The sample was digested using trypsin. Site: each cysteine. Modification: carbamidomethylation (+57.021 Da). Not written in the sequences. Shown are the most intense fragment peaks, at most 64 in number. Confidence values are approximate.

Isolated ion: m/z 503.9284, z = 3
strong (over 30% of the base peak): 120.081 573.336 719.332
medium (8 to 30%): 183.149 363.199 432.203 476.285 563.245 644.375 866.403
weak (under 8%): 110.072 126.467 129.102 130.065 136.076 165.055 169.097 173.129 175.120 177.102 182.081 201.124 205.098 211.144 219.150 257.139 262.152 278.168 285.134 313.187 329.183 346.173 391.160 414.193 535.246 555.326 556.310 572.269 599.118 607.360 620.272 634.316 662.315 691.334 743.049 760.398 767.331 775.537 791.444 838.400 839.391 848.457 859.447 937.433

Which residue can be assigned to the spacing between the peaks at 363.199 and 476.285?
That is a gap of 113.086, so it matches leucine or isoleucine (L/I) (residue mass 113.084).

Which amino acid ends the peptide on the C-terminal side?
R = arginine.

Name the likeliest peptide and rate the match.
HFFMVGFAPLTSR
P(correct): 99%

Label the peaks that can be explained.
573.336 is y5, 120.081 is F immonium, 719.332 is b6, 363.199 is y3, 476.285 is y4, 563.245 is b4, 644.375 is y6, 866.403 is b7, 432.203 is b3, 183.149 is internal PL-CO, 285.134 is b2, 414.193 is b3-H2O, 110.072 is H immonium, 175.120 is y1, 848.457 is y8, 662.315 is b5, 177.102 is internal GF-CO, 211.144 is internal PL, 257.139 is a2, 346.173 is y3-NH3, 791.444 is y7, 556.310 is y5-NH3, 535.246 is a4, 634.316 is a5, 555.326 is y5-H2O, 937.433 is b8, 262.152 is y2, 205.098 is internal GF, 278.168 is y5-H2O++, 169.097 is internal AP

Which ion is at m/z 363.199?
The identity of the m/z 363.199 peak is y3: the last 3 residues (TSR), charge 1+.